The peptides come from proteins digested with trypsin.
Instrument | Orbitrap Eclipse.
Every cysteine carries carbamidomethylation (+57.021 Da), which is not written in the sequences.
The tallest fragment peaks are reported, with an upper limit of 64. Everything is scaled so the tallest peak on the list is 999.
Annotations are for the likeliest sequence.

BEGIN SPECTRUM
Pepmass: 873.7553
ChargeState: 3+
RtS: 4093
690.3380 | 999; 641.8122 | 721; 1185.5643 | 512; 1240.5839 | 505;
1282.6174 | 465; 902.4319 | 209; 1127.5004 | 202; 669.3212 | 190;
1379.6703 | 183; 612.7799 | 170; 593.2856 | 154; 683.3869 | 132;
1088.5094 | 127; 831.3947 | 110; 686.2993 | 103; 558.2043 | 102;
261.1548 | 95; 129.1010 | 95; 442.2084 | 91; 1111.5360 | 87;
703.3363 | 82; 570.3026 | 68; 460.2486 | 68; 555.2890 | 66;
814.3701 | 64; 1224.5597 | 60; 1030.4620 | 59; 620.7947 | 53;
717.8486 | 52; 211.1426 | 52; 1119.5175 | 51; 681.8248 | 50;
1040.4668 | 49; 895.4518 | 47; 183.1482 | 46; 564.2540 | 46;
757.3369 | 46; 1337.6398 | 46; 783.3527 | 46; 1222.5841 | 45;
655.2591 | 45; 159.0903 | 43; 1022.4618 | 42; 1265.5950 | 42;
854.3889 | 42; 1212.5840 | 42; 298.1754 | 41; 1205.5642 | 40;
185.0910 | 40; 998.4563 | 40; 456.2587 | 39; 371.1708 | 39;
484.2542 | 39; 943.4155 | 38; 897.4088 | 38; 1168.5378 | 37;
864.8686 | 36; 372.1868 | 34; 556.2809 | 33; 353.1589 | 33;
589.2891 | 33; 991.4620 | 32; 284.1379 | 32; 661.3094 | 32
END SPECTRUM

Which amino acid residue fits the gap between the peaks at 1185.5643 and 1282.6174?
The residue matching the gap of 97.0531 is proline (P), residue mass 97.0528.

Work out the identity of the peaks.
| m/z | ion |
|---|---|
| 129.1010 | y1-H2O |
| 159.0903 | W immonium |
| 183.1482 | a2 |
| 185.0910 | internal PS |
| 211.1426 | b2 |
| 261.1548 | y2 |
| 284.1379 | internal PW |
| 298.1754 | b3 |
| 353.1589 | internal PSW-H2O |
| 371.1708 | internal PSW |
| 372.1868 | y3-NH3 |
| 442.2084 | internal PSWA |
| 456.2587 | a4 |
| 460.2486 | y4 |
| 484.2542 | b4 |
| 555.2890 | b5 |
| 558.2043 | internal PDSEE |
| 570.3026 | internal PSWAK |
| 589.2891 | y5 |
| 593.2856 | y10++ |
| 620.7947 | b11++ |
| 641.8122 | y11++ |
| 655.2591 | internal PDSEEP |
| 669.3212 | b12++ |
| 681.8248 | y12-NH3++ |
| 683.3869 | b6 |
| 690.3380 | y12++ |
| 703.3363 | y6 |
| 717.8486 | b13++ |
| 814.3701 | y7-NH3 |
| 831.3947 | y7 |
| 854.3889 | y15-NH3++ |
| 902.4319 | y8 |
| 1088.5094 | y9 |
| 1111.5360 | b10 |
| 1168.5378 | y10-NH3 |
| 1185.5643 | y10 |
| 1212.5840 | a11 |
| 1240.5839 | b11 |
| 1265.5950 | y11-NH3 |
| 1282.6174 | y11 |
| 1337.6398 | b12 |
| 1379.6703 | y12 |

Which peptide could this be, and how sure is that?
IPSWAKPDSEEPPPWAQNEAQNK, very strong, 99%

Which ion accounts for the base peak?
m/z 690.3380 is due to y12++, that is, the last 12 residues (PPPWAQNEAQNK), charge 2+.